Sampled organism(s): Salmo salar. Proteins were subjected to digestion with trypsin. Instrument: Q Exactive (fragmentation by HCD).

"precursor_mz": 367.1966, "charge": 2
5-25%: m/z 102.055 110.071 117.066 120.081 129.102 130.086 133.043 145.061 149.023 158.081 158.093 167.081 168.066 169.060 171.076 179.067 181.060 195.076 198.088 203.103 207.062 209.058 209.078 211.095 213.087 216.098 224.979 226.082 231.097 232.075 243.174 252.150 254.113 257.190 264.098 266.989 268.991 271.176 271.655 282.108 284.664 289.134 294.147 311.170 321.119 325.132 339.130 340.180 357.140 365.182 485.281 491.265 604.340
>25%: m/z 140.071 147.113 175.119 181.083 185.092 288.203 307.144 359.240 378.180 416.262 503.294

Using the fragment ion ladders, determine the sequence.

Charge 2+ and m/z 367.1966 put the neutral mass of the precursor at 732.379 Da.

From a start of water plus a proton (19.018), the y ions read from the C-terminal end:
y1 175.119: +156.101 = R
y2 288.203: +113.084 = L/I
y3 359.240: +71.037 = A
y4 416.262: +57.022 = G
y5 503.294: +87.032 = S
y6 604.340: +101.046 = T
From the last y ion up to MH+: 129.05 = E

Matched to ETSGALR, 732.377 Da calc. The masses do not tell L from I, so that choice is not read from the ladders.

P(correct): 0.99
What each peak is:
102.055: a1+
158.093: y1-NH3+
175.119: y1+
198.088: int(SGA-H2O)
203.103: a2+
213.087: b2-H2O+
216.098: int(SGA)
231.097: b2+
252.150: y5++
271.176: y2-NH3+
288.203: y2+
357.140: b4-H2O+
359.240: y3+
416.262: y4+
485.281: y5-H2O+
503.294: y5+
604.340: y6+